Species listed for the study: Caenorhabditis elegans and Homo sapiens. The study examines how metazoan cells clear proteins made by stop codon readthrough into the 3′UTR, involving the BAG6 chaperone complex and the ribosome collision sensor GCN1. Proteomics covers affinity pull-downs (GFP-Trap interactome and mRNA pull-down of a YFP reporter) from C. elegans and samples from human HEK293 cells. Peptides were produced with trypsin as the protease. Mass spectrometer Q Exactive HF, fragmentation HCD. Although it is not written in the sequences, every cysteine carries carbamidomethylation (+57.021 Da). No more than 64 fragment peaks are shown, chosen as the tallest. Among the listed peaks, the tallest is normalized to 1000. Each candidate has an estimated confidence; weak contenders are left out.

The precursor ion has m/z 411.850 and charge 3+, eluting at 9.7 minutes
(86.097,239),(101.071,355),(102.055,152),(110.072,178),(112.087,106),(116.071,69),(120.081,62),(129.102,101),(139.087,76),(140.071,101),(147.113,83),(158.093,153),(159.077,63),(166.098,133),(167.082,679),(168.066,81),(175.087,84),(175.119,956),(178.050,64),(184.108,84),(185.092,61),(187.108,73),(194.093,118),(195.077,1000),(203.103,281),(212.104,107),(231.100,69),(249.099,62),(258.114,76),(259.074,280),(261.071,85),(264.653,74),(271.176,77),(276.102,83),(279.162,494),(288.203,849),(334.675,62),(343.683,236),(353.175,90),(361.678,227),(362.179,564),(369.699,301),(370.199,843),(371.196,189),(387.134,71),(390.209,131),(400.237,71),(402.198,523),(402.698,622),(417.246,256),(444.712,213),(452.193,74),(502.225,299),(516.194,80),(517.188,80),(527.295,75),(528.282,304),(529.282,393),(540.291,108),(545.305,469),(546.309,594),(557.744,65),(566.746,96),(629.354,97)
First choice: TEDSDEPRER, 99%
Share of listed intensity explained: 22%; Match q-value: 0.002; Protein's organism: Caenorhabditis elegans; Precursor neutral mass: 1232.528 Da; Stretches of unproven order: S4-D5, P7-E9
Explained peaks:
ion	m/z
imm E	102.055
imm R-NH3	112.087
y1-NH3	158.093
y1	175.119
a2	203.103
b2	231.100
y4++	279.162
y5-H2O++	334.675
y5++	343.683
y7++	444.712
y8++	502.225
y4-NH3	540.291
y9-H2O++	557.744
y9++	566.746